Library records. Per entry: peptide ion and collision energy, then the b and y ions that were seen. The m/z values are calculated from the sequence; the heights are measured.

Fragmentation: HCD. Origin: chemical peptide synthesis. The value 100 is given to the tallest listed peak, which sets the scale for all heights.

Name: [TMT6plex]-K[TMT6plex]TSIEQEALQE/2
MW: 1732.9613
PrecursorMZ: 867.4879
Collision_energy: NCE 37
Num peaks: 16
148.060 1 y1
276.119 6 y2
509.321 39 b5^2
573.350 58 b6^2
587.428 11 b1
637.871 100 b7^2
673.390 48 b8^2
688.476 4 b2
729.932 4 b9^2
775.508 9 b3
793.961 1 b10^2
888.592 7 b4
1017.634 13 b5
1145.693 7 b6
1274.736 9 b7
1345.773 4 b8

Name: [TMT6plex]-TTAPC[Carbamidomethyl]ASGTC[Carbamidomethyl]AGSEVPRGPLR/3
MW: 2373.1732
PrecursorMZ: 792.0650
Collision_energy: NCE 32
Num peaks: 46
175.119 60 y1
288.203 1 y2
299.693 1 y5^2
331.218 28 b1
348.219 16 y6^2
385.256 7 y3
397.753 35 y7^2
432.266 39 b2
442.277 27 y4
462.275 3 y8^2
503.303 100 b3
505.791 3 y9^2
534.301 4 y10^2
569.820 6 y11^2
600.355 3 b4
649.835 7 y12^2
695.431 12 y6
700.359 5 y13^2
728.870 7 y14^2
760.386 30 b5
772.386 10 y15^2
794.500 10 y7
807.904 9 y16^2
831.423 27 b6
887.920 8 y17^2
918.455 18 b7
923.542 2 y8
936.446 67 y18^2
966.959 5 b17^2
971.965 17 y19^2
975.477 14 b8
995.470 3 b18^2
1010.574 2 y9
1022.489 23 y20^2
1043.996 3 b19^2
1067.596 7 y10
1076.524 16 b9
1100.538 24 b20^2
1138.633 4 y11
1236.555 3 b10
1298.663 3 y12
1307.592 2 b11
1364.614 2 b12
1456.733 3 y14
1580.688 6 b14
1679.757 2 b15

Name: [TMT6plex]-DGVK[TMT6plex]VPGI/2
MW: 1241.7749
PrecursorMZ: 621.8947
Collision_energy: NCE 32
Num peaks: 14
286.176 17 y3
345.197 15 b1
385.245 2 y4
402.219 2 b2
429.776 20 b4^2
479.310 100 b5^2
501.287 7 b3
527.837 5 b6^2
556.347 15 b7^2
742.502 6 y5
841.571 2 y6
858.545 3 b4
898.592 8 y7
957.613 9 b5